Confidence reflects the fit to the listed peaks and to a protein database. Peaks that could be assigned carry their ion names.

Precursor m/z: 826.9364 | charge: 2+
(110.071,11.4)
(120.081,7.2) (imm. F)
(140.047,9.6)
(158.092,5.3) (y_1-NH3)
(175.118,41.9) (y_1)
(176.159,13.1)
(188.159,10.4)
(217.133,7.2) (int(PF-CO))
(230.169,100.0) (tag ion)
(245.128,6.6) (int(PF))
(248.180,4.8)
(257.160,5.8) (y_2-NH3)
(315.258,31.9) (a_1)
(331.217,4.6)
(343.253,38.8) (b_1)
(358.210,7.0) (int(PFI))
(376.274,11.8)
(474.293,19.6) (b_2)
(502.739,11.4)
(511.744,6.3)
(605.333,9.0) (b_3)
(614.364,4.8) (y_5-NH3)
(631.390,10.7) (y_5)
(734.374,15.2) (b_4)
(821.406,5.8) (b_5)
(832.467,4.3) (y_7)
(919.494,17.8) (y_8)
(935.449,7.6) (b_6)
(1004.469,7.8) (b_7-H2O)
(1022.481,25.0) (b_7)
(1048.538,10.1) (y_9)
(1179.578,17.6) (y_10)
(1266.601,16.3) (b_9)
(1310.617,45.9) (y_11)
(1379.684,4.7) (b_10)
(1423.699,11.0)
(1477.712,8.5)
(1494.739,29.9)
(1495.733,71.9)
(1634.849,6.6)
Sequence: [TMT6plex]-IMMESNSPFIVR [99%]
Formula: C70[13C]4H122N17[15N]O20S2; Explained intensity: 69%; Bonds covered: 10 of 11; Protein: cGMP-dependent protein kinase (NEMVEDRAFT_v1g244400, A7SCZ7); Location: 403-414; Organism: Nematostella vectensis; Neutral mass: 1651.858 Da

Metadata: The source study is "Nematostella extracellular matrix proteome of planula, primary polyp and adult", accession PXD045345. The sample material stems from Nematostella vectensis. The protease used was trypsin. The measurements were made on Q Exactive.